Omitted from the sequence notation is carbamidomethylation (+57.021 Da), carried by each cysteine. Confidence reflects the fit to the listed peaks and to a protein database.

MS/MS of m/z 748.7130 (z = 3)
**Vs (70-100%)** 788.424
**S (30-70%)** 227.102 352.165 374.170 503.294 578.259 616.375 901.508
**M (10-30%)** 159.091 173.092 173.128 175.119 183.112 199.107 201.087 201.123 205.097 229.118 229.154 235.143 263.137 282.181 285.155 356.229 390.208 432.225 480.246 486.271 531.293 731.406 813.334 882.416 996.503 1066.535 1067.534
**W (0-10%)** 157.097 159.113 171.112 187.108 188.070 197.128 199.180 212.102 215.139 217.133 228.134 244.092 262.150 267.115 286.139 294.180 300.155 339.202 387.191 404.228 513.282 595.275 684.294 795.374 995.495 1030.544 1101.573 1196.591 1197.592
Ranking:
  VGVGAFPTEQNNEIGDLLQSR (confidence 0.99)
Modifications: none | Explained intensity: 37% | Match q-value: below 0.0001 | From protein: Adenylosuccinate synthetase (adssl, A0A8M1P7Y0) | Protein positions: 316-336 | Organism: Danio rerio | Measured neutral mass: 2243.117 Da | Stretches of unproven order: V1-G2, V3-F6, P7-N12
Peak annotations: b2+ (157.097), y1+ (175.119), internal VGA (228.134), y2+ (262.150), internal GVGA (285.155), internal IGD (286.139), internal EIG (300.155), y3+ (390.208), y4-NH3+ (486.271), y4+ (503.294), b6-H2O+ (513.282), b6+ (531.293), y5+ (616.375), internal PTEQNN (684.294), y6+ (731.406), y7+ (788.424), y8+ (901.508), y9+ (1030.544)
Likely interfering peptide: LSVEALSSLDGEFK [z=2] - b2+ (201.123), y2+ (294.180), y4+ (480.246), y5+ (595.275), y8+ (882.416), y9+ (995.495), y10+ (1066.535)

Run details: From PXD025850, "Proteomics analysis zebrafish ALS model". Sample: Danio rerio. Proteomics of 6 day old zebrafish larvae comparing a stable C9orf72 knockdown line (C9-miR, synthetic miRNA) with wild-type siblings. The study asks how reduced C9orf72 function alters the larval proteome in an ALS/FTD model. Digested with trypsin. Instrument for these spectra: Q Exactive.